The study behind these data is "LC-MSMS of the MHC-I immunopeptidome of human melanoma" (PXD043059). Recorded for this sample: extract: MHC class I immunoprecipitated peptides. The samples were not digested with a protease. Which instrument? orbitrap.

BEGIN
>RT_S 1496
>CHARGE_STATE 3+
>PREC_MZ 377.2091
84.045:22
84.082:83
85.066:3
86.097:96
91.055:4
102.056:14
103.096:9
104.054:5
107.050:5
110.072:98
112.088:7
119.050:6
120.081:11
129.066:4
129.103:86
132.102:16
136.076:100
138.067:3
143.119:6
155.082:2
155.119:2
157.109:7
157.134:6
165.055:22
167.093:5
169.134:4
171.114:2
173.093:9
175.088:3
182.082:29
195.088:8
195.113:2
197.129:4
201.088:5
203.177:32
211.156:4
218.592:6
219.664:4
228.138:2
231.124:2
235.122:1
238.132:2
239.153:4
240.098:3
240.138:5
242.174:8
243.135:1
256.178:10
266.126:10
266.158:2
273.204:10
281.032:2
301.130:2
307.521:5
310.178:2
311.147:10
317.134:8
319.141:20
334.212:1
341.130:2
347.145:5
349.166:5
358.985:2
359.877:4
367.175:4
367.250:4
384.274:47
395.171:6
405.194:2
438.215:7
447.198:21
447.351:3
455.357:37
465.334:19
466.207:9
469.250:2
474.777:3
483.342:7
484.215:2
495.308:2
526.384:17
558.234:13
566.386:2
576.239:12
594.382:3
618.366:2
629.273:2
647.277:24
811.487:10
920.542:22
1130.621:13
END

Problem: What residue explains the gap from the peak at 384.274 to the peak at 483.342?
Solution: Here the gap is 99.068, a match for valine (V) with its residue mass of 99.068.

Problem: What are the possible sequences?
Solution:
* RVKVAEAGHY: 99%

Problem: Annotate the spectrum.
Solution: 84.045 [E-H2O immonium], 84.082 [K-NH3 immonium], 102.056 [E immonium], 110.072 [H immonium], 112.088 [R-NH3 immonium], 120.081 [b2-NH3 2+], 136.076 [Y immonium], 182.082 [y1], 239.153 [b2-NH3], 242.174 [b4 2+], 256.178 [b2], 266.126 [internal AGH], 301.130 [y2-H2O], 319.141 [y2], 367.250 [b3-NH3], 384.274 [b3], 395.171 [internal EAGH], 447.198 [y4], 465.334 [b4-H2O], 474.777 [b9 2+], 483.342 [b4], 558.234 [y5-H2O], 576.239 [y5], 629.273 [y6-H2O], 647.277 [y6], 811.487 [b8]

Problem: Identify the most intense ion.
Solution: m/z: 136.076 | Ion: Y immonium | Description: the immonium ion of tyrosine

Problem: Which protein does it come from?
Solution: Platelet-derived growth factor receptor beta (PDGFRB, P09619), residues 385 to 394.